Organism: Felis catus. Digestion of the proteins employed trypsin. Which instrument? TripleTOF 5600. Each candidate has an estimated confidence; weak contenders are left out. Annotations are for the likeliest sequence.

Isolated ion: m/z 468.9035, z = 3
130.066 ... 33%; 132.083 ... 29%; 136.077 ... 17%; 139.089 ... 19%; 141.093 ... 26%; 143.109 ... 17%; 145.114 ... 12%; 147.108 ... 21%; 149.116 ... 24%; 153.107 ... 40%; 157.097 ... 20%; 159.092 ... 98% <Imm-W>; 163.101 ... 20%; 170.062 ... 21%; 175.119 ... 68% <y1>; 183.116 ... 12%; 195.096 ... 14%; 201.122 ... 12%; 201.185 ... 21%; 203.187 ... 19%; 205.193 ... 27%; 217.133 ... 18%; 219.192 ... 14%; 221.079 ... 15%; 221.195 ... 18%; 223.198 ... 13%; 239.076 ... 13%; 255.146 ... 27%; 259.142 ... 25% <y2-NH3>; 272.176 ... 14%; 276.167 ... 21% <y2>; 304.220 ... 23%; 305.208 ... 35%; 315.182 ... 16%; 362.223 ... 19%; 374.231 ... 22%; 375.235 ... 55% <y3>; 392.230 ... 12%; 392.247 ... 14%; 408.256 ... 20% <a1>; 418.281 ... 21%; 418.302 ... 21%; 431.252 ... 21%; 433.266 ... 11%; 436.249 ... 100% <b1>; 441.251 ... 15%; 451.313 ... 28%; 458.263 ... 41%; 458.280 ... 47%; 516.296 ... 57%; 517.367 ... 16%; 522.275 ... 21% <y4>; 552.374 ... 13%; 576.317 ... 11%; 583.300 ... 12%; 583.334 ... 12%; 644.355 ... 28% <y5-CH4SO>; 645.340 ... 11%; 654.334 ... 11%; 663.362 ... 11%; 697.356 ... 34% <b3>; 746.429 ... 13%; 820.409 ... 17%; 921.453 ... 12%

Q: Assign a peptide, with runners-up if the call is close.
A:
  [iTRAQ8plex]-MFNWM[Oxidation]VTR (0.99)

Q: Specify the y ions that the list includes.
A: y1, y2, y3 and y4.